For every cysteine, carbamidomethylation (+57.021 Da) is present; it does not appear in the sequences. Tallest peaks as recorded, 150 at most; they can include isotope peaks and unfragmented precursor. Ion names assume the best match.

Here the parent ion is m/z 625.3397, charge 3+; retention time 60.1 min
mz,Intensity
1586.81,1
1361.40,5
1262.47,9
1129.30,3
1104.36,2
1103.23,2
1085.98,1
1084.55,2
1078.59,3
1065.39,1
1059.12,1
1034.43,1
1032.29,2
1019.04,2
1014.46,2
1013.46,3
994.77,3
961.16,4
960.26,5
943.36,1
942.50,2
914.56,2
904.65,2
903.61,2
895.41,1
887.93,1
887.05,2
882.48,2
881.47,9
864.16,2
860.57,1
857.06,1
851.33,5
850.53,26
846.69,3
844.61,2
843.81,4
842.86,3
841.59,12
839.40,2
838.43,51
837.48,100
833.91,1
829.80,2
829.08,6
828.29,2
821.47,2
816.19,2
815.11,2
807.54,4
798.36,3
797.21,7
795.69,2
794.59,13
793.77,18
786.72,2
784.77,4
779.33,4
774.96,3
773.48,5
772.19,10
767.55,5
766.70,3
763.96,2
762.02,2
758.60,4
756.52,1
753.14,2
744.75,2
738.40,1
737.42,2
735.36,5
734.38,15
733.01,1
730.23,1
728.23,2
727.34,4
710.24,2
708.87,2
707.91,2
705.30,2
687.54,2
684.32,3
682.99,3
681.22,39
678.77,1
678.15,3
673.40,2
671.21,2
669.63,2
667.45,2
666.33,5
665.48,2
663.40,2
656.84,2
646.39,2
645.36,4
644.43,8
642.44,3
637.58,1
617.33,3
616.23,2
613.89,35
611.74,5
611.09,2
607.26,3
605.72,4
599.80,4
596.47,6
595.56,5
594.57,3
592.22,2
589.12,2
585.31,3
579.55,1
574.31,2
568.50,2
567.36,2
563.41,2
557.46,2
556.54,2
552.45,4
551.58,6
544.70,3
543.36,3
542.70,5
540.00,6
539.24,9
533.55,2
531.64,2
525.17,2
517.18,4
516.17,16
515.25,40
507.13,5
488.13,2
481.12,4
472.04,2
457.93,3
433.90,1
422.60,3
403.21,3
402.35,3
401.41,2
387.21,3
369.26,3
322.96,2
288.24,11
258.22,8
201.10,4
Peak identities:
288.24  y2+
515.25  y4+
258.22  y4++
644.43  y5+
772.19  y6+
457.93  y8++
539.24  y9++
585.31  b5+
684.32  b6+
793.77  b14++
850.53  b15++
666.33  b6-H2O+
779.33  b7-H2O+
841.59  b15-H2O++
667.45  b6-H2O+ 13C
Peptide matches:
1. ELVNEVIYAAQENLIR	high, 99%
Modifications: none; Molecular formula: C83H136N22O27; Precursor mass error: +1.5 ppm

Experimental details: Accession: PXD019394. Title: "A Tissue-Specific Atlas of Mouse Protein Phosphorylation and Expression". Sample organism: Mus musculus. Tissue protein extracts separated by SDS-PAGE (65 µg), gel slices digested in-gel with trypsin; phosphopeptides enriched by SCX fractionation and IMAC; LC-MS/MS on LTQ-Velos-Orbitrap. Conditions of this sample: run type: fraction series; material: testis; extract: phosphopeptides, SCX-IMAC enrichment; fraction: 6. The sample was digested using trypsin. Frag. method: CID. Fragment masses are of low resolution, good to about 0.5 m/z.